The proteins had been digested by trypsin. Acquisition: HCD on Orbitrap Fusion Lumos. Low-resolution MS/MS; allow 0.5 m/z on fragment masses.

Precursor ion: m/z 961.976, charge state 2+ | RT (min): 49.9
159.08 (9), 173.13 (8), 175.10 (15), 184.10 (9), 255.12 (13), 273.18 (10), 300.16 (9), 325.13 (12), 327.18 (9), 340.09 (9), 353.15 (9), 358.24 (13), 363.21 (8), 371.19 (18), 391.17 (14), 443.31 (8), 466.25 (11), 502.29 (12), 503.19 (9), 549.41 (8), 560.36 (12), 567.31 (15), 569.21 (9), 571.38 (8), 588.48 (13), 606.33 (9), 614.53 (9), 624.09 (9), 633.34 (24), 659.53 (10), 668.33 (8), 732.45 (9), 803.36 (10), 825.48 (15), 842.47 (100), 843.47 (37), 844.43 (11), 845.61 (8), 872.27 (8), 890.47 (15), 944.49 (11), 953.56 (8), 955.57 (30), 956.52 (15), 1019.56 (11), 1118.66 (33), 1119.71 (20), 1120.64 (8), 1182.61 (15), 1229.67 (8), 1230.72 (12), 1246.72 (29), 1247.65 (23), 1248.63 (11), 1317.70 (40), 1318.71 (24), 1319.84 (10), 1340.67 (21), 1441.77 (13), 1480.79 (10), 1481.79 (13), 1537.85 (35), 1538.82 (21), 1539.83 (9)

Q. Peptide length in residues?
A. It has 18 residues.

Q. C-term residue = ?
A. R, arginine.

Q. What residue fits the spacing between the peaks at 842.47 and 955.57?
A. Delta = 113.10; match: leucine or isoleucine (L/I) (residue mass 113.08).

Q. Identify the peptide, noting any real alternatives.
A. GGSALGYAQYLPNENNVR 99%

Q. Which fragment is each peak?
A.
* 842.47 = y7
* 1317.70 = y11
* 843.47 = y7 isotope
* 1537.85 = y13
* 1118.66 = y9
* 955.57 = y8
* 1246.72 = y10
* 1318.71 = y11 isotope
* 1247.65 = y10 isotope
* 1538.82 = y13 isotope
* 1119.71 = y9 isotope
* 371.19 = y3-NH3
* 825.48 = y7-NH3
* 175.10 = y1
* 956.52 = y8 isotope
* 255.12 = b4-H2O
* 358.24 = a5
* 588.48 = b7-H2O
* 502.29 = y4
* 1480.79 = y12
* 273.18 = b4
* 659.53 = y11²⁺ or b8-H2O
* 184.10 = b3-H2O
* 606.33 = b7
* 624.09 = y10²⁺
* 1229.67 = y10-NH3
* 443.31 = b6

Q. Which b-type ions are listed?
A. b4, b6 and b7.

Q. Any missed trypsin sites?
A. Count: 0.

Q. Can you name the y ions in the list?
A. y1, y4, y7, y8, y9, y10, y11, y12 and y13.

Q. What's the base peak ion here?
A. m/z 842.47 is identified as y7, representing the last 7 residues (PNENNVR), charge 1+.